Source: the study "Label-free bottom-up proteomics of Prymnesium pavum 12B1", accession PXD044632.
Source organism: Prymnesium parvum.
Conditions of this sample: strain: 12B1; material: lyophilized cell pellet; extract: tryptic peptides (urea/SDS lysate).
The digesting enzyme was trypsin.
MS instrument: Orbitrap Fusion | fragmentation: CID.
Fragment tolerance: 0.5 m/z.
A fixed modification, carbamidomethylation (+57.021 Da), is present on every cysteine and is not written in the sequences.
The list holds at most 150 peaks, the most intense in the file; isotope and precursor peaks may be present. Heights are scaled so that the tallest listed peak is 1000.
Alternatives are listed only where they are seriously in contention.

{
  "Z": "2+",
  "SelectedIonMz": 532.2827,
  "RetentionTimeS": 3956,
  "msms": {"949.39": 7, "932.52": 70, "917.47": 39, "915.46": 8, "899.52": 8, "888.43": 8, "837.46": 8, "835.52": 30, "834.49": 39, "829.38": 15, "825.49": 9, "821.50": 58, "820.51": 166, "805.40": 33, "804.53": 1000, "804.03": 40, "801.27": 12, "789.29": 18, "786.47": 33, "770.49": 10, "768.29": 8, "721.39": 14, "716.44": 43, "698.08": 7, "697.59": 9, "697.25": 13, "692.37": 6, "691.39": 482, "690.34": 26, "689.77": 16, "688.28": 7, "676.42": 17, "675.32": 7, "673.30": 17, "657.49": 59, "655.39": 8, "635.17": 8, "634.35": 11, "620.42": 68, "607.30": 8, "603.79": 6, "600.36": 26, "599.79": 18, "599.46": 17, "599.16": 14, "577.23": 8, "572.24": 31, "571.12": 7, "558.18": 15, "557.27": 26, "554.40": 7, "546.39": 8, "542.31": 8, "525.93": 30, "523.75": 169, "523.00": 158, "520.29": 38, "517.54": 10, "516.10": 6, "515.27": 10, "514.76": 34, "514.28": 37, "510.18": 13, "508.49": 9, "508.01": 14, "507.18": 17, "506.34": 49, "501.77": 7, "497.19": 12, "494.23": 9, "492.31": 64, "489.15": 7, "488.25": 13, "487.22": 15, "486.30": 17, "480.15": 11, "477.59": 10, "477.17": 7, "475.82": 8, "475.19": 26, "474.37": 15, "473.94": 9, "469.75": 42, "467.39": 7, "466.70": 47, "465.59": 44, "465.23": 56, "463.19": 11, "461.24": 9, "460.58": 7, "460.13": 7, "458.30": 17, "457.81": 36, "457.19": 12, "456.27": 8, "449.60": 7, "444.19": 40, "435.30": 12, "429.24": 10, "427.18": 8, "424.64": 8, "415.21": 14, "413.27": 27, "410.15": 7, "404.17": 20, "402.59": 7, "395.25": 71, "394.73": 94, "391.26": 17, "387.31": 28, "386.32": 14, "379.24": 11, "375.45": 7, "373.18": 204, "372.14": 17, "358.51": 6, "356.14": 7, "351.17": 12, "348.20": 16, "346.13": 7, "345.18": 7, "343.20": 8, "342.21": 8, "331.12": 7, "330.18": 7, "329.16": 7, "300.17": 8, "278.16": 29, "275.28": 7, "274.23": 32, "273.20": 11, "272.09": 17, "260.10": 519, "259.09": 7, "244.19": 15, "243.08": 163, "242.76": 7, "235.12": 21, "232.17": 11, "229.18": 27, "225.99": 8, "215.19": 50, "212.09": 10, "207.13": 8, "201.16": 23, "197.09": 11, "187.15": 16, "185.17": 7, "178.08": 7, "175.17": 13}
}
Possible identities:
* MQIAQTLMK	almost certain
Modified residues: none; Calculated monoisotopic mass: 1062.5566 Da; Explained intensity: 53%; Backbone bonds with an ion: 7 of 8; Residues whose order the peaks leave open: T6-L7
Labelled peaks: b2-NH3 (243.08) | b2 (260.10) | y2 (278.16) | b3 (373.18) | b4 (444.19) | y4-NH3 (475.19) | y4 (492.31) | parent-H2O++ (523.00) | b5 (572.24) | y5 (620.42) | y6 (691.39) | y6 isotope (692.37) | y7 (804.53) | y7 isotope (805.40) | b8 (917.47) | y8 (932.52)